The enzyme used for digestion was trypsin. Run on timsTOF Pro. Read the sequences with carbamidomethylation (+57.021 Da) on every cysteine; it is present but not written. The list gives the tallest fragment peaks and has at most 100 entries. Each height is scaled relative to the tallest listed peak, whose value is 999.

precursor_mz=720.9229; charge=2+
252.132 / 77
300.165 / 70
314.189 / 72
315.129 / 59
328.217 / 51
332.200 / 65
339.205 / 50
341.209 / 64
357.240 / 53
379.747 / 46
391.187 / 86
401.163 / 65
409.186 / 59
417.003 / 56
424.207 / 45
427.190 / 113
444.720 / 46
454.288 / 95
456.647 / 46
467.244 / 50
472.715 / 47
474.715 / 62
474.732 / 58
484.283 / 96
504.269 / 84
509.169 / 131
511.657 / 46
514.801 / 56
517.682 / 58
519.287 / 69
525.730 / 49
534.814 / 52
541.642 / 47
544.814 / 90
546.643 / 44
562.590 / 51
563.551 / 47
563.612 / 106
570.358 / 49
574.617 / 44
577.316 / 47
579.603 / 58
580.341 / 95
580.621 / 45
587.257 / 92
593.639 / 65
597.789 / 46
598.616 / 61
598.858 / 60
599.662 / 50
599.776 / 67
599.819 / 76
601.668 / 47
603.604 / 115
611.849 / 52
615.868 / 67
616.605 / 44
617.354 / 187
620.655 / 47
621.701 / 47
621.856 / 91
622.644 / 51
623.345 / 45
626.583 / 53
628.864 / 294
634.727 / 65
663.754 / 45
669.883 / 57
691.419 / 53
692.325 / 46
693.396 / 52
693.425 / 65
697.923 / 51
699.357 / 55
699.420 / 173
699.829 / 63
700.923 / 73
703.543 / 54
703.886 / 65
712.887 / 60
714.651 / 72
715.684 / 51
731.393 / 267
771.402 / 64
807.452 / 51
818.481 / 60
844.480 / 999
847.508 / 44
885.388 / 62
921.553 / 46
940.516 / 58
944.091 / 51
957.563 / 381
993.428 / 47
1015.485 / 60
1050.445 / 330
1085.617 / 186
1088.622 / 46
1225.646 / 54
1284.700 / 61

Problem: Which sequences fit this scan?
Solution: {"ALK(carb)QILNLLTDR": "90%"}

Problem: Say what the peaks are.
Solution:
391.187 y(3)
504.269 y(4)
617.354 y(5)
731.393 y(6)
844.480 y(7)
957.563 y(8)
1085.617 y(9)
628.864 y(10)++
484.283 b(4)
339.205 b(3)-NH3
580.341 b(5)-NH3
693.425 b(6)-NH3
807.452 b(7)-NH3
328.217 internal-LLT

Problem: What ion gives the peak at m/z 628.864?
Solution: Ion: y(10)++. m/z: 628.864. Corresponds to the last 10 residues (KQILNLLTDR), charge 2+.

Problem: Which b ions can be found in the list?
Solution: b4.